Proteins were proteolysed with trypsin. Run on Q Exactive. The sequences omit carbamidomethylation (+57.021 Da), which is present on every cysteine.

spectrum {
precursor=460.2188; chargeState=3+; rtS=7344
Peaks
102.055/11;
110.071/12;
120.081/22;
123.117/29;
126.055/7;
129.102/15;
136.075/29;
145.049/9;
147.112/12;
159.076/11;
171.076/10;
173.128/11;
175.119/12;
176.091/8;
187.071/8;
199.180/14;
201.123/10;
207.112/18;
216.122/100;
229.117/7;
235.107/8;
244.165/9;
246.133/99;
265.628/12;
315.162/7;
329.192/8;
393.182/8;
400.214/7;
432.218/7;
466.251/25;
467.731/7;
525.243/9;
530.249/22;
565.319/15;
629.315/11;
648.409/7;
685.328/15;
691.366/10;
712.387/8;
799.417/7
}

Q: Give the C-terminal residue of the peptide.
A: Residue: arginine (R).

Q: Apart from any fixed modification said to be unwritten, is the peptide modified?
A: Yes: oxidation on M11.

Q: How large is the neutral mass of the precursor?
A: 1377.635 Da, obtained as 3 × (m/z − 1.00728).

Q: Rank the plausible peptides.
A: ESLDASFVHAM[Oxidation]R 99%

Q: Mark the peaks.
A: [(102.055, "a_1"), (110.071, "imm H"), (120.081, "imm F"), (175.119, "y_1"), (265.628, "y_4(2+)"), (315.162, "y_5(2+)"), (329.192, "y_3-CH4SO"), (466.251, "y_4-CH4SO"), (467.731, "y_8(2+)"), (525.243, "y_9(2+)"), (530.249, "y_4"), (565.319, "y_5-CH4SO"), (629.315, "y_5"), (712.387, "y_6-CH4SO"), (799.417, "y_7-CH4SO")]

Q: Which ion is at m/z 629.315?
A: It is y_5 at m/z 629.315: the last 5 residues (VHAMR), charge 1+.

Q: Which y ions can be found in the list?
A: y1, y4, y5, y8 and y9.

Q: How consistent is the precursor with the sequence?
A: Calc. m/z 460.2188, error -0.1 ppm.

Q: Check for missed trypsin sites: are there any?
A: No.